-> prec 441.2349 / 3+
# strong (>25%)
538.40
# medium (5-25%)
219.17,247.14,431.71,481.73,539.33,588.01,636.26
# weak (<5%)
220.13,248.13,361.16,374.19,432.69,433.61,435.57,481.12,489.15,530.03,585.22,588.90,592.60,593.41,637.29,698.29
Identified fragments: 431.71 [y7++], 481.73 [y8++ +V], 538.40 [y9++ +N], 588.01 [y10++ +V], 247.14 [b2 +FV], 361.16 [b3 +N], 219.17 [a2]
Interpretation: FVNVDRPFAEK
Probability: 99%
Calculated monoisotopic mass: 1320.6826 Da; Precursor mass error: +0.2 ppm; Share of listed intensity explained: 73%; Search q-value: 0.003

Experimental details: Protease: trypsin. Fragmented using CID. Fragment m/z values are accurate only to about 0.5.